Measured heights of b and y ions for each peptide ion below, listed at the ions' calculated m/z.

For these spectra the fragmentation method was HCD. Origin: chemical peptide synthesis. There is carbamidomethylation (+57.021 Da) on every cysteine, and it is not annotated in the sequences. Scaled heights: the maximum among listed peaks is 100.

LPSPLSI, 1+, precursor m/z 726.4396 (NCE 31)
298.1761: 100 b(3), 429.2708: 15 y(4), 219.1339: 7 y(2),
211.1441: 3 b(2), 508.3130: 2 b(5), 595.3450: 2 b(6),
395.2289: 1 b(4)

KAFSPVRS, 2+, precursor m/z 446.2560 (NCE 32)
763.4097: 100 y(7), 692.3726: 93 y(6), 545.3042: 39 y(5),
458.2722: 26 y(4), 200.1394: 7 b(2), 434.2398: 3 b(4),
347.2078: 2 b(3), 630.3610: 2 b(6)

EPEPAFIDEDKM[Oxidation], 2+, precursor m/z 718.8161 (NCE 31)
541.2471: 100 y(9)++, 653.2447: 95 y(5), 766.3287: 89 y(6),
227.1026: 84 b(2), 913.3972: 71 y(7), 1081.4871: 66 y(9),
166.0532: 38 y(1), 294.1482: 34 y(2), 409.1751: 33 y(3),
538.2177: 28 y(4), 984.4343: 23 y(8), 356.1452: 12 b(3),
1210.5297: 6 y(10), 524.2351: 4 b(5), 457.2022: 3 y(7)++,
605.7684: 2 y(10)++, 671.3035: 2 b(6), 784.3876: 2 b(7)

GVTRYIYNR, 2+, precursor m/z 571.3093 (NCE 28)
175.1190: 100 y(1), 728.3726: 59 y(5), 967.4996: 54 b(8),
452.2252: 42 y(3), 690.3933: 41 b(6), 565.3093: 33 y(4),
853.4567: 31 b(7), 157.0972: 26 b(2), 414.2459: 23 b(4),
985.5214: 21 y(7), 577.3093: 14 b(5), 493.2643: 13 y(7)++,
289.1619: 12 y(2), 258.1448: 11 b(3), 442.7405: 8 y(6)++,
542.7985: 3 y(8)++, 345.7003: 2 b(6)++, 427.2320: 2 b(7)++,
484.2534: 2 b(8)++

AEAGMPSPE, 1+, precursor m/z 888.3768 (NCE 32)
245.1132: 100 y(2), 429.1980: 35 y(4), 332.1452: 10 y(3),
329.1456: 7 b(4), 460.1860: 6 b(5), 201.0870: 3 b(2),
560.2385: 2 y(5), 644.2708: 2 b(7)